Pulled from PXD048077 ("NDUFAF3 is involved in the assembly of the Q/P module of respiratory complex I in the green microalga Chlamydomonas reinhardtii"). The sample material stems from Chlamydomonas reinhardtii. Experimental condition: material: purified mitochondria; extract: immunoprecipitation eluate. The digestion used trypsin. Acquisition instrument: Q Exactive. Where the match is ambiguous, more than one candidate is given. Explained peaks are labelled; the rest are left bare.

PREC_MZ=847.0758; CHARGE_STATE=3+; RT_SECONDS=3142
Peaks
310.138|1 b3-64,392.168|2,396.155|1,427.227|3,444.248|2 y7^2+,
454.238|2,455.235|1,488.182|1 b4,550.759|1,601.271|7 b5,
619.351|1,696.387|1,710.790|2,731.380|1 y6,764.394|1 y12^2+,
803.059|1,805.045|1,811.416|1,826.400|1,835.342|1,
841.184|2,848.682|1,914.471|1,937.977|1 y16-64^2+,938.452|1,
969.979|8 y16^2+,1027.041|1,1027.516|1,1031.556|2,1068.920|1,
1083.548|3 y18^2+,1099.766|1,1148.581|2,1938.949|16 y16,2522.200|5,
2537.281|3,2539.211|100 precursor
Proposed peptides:
#1 M[Oxidation]PENLPDAQEPLWDRAPLM[Oxidation]QR (high)
Theoretical neutral mass: 2538.1995 Da | Precursor error: +2.4 ppm | Share of listed intensity explained: 77% | Backbone bonds with an ion: 6 of 20 | Protein: NADH dehydrogenase [ubiquinone] 1 alpha subcomplex assembly factor 3 (CHLRE_12g496800v5, A0A2K3D3H9) | Residues: 120-140 | Organism: Chlamydomonas reinhardtii | Order not shown by the fragments: M1-E3, P6-Q9, E10-D14, A16-R21